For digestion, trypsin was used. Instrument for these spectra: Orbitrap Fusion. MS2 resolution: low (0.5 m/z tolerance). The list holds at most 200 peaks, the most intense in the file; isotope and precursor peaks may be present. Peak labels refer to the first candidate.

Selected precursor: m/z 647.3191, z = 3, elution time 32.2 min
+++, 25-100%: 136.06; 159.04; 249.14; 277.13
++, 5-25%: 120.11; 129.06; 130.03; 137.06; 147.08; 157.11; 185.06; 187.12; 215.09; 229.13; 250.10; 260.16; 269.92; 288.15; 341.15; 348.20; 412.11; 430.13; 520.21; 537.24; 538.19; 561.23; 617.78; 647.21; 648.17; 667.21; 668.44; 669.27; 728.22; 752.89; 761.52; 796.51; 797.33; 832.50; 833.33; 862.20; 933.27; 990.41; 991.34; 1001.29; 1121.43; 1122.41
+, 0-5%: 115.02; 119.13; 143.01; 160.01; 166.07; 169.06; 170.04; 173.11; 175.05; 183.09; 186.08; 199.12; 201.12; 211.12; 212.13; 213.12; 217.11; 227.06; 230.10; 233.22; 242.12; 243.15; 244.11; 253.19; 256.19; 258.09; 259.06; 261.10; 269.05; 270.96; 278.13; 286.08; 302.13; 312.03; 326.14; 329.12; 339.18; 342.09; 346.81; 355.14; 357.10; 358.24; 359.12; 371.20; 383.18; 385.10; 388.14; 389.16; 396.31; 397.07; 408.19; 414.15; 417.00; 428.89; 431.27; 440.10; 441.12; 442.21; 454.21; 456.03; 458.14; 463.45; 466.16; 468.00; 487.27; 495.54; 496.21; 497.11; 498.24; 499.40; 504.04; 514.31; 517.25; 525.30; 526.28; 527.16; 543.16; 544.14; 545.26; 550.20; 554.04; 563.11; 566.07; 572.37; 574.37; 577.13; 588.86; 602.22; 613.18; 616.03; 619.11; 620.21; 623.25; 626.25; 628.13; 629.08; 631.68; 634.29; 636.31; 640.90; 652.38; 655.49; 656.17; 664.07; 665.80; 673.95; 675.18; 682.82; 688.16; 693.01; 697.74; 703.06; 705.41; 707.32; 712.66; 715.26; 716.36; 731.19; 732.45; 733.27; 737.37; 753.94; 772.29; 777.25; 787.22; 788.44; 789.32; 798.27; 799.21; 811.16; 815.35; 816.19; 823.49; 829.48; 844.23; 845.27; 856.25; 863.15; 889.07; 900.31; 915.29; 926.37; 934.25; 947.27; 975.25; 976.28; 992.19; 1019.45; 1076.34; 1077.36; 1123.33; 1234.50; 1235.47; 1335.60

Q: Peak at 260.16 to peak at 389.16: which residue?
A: Observed 129.00, residue mass 129.04, matched to glutamate (E).

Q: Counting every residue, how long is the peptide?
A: Number of residues: 16.

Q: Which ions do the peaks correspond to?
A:
- imm. F, 120.11
- y1-H2O, 129.06
- imm. Y, 136.06
- y1, 147.08
- imm. W, 159.04
- a2, 249.14
- y2, 260.16
- b2, 277.13
- b3, 348.20
- y3, 389.16
- y4, 520.21
- y10++, 617.78
- y11++, 668.44
- y12++, 761.52
- y6, 796.51
- y14++, 832.50
- y8, 990.41
- y8 13C, 991.34
- y9, 1121.43
- y9 13C, 1122.41
- y11, 1335.60

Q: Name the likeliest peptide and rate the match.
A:
- YLAAWTLMGHEFMELK [99%]